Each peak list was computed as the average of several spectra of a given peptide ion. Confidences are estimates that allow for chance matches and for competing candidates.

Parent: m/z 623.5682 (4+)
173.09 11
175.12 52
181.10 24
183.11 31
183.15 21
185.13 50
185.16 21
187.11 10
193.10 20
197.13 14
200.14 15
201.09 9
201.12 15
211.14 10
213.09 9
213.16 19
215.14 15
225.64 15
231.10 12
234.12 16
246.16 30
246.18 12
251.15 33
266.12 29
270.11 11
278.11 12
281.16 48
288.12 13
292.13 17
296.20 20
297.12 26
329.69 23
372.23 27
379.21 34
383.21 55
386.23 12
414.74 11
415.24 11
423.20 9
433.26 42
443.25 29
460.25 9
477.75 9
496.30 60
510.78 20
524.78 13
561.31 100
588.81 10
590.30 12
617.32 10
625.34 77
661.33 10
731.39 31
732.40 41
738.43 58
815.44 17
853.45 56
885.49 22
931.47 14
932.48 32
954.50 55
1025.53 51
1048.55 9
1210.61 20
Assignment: VMIH[Carbamidomethyl]QPLGGYQGQATDIEIHAR (outside chance, 35%); or VM[Carbamidomethyl]IHQPLGGYQGQATDIEIHAR (outside chance, 30%); or [Carbamidomethyl]-VMIHQPLGGYQGQATDIEIHAR (outside chance, 20%)
Fragment ions, taking the likeliest candidate: {"625.34": "y5", "496.30": "y4", "738.43": "y6", "853.45": "y7", "954.50": "y8", "383.21": "y3", "175.12": "y1", "1025.53": "y9", "246.16": "y2", "1210.61": "y11", "288.12": "internal ATD", "278.11": "internal GGY", "270.11": "internal ATD-H2O", "477.75": "y8 2+"}

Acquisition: The sample derives from Escherichia coli. Fragmentation = HCD.